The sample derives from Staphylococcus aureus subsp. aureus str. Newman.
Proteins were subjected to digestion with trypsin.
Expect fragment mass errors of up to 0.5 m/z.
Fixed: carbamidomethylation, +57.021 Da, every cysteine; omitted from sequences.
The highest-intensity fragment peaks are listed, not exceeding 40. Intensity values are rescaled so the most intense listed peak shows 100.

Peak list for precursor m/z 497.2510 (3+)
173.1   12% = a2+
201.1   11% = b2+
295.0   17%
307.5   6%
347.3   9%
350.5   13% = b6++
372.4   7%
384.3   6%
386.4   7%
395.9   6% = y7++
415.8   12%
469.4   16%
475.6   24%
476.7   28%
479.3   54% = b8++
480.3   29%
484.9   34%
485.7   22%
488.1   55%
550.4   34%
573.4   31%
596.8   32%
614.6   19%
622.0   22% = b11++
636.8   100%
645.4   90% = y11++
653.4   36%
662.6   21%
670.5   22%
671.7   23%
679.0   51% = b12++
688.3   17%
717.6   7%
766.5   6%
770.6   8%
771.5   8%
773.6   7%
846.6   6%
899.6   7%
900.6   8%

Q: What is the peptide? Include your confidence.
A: SIEELKKEDGLND
Est. probability: 99%

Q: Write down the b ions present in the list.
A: b2, b6, b8, b11 and b12.

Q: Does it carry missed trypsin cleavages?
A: 2, namely after K6 and K7.

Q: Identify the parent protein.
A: Transcriptional regulator MarR family protein (NWMN_2411, A0A0H3KIV1), residues 140 to 152.